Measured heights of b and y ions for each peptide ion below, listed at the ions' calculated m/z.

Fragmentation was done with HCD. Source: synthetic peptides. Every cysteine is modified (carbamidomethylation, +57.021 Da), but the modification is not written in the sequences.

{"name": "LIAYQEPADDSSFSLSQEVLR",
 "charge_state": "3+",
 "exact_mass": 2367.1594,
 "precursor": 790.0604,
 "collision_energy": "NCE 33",
 "peakList": {"175.119": [26.6, "y1"], "227.175": [22.8, "b2"], "288.203": [16.4, "y2"], "298.213": [15.4, "b3"], "366.206": [1.2, "y6++"], "387.271": [12.1, "y3"], "422.748": [1.7, "y7++"], "461.276": [3.6, "b4"], "516.314": [19.3, "y4"], "539.798": [1.2, "y9++"], "589.334": [4.9, "b5"], "644.373": [27.2, "y5"], "718.377": [20.5, "b6"], "731.405": [100.0, "y6"], "825.902": [3.4, "y15++"], "844.489": [41.2, "y7"], "886.467": [3.3, "b8"], "931.521": [75.6, "y8"], "1001.494": [3.7, "b9"], "1078.589": [24.8, "y9"], "1116.521": [3.9, "b10"], "1165.621": [13.4, "y10"], "1203.553": [1.6, "b11"], "1252.653": [6.4, "y11"], "1290.585": [3.5, "b12"], "1367.680": [2.9, "y12"], "1482.707": [3.1, "y13"], "1553.744": [1.5, "y14"], "1650.797": [4.5, "y15"]}}

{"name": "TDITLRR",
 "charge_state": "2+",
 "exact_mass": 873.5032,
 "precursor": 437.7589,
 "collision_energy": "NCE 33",
 "peakList": {"175.119": [66.0, "y1"], "217.082": [22.0, "b2"], "273.180": [7.0, "y4++"], "329.722": [100.0, "y5++"], "330.166": [3.0, "b3"], "331.220": [3.0, "y2"], "387.235": [12.0, "y6++"], "431.214": [4.0, "b4"], "444.304": [5.0, "y3"], "545.352": [12.0, "y4"], "658.436": [4.0, "y5"], "700.399": [7.0, "b6"]}}

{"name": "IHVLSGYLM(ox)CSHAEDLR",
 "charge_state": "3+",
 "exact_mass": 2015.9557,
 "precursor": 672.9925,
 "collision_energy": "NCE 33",
 "peakList": {"175.119": [20.7, "y1"], "251.150": [94.8, "b2"], "288.203": [100.0, "y2"], "350.219": [50.1, "b3"], "403.230": [9.2, "y3"], "532.273": [4.8, "y4"], "603.310": [22.7, "y5"], "734.321": [5.7, "y12++"], "740.369": [14.7, "y6"], "770.420": [6.7, "b7"], "827.401": [12.1, "y7"]}}

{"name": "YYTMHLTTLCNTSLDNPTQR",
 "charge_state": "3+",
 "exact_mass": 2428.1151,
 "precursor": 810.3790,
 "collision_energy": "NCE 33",
 "peakList": {"175.119": [48.4, "y1"], "303.178": [8.3, "y2"], "327.134": [16.0, "b2"], "428.182": [10.1, "b3"], "501.278": [76.3, "y4"], "615.321": [89.1, "y5"], "730.348": [100.0, "y6"], "750.336": [11.3, "b12++"], "809.365": [28.3, "b6"], "810.886": [10.9, "y14++"], "843.432": [56.1, "y7"], "910.413": [21.9, "b7"], "930.464": [89.0, "y8"], "1011.460": [15.1, "b8"], "1031.512": [27.4, "y9"], "1124.544": [17.0, "b9"], "1145.555": [23.3, "y10"]}}

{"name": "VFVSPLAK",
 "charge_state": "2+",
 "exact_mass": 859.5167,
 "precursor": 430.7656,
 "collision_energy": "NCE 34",
 "peakList": {"147.113": [11.2, "y1"], "218.150": [37.8, "y2"], "247.144": [32.2, "b2"], "331.234": [8.2, "y3"], "346.213": [16.4, "b3"], "428.287": [100.0, "y4"], "515.319": [59.1, "y5"], "614.387": [59.5, "y6"], "761.456": [28.0, "y7"]}}

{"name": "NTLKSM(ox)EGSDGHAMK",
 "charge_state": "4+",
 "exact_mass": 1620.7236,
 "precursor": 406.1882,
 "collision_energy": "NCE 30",
 "peakList": {"147.113": [100.0, "y1"], "216.098": [33.8, "b2"], "243.628": [43.7, "y4++"], "272.139": [87.3, "y5++"], "278.153": [38.0, "y2"], "329.182": [8.5, "b3"], "329.652": [11.3, "y6++"], "349.190": [71.8, "y3"], "373.169": [59.1, "y7++"], "401.679": [78.9, "y8++"], "431.857": [43.7, "y12+++"], "466.201": [14.1, "y9++"], "469.552": [14.1, "y13+++"], "486.249": [12.7, "y4"], "543.271": [43.7, "y5"], "583.234": [38.0, "y11++"], "658.298": [46.5, "y6"], "745.330": [25.3, "y7"], "802.351": [25.3, "y8"], "931.394": [21.1, "y9"]}}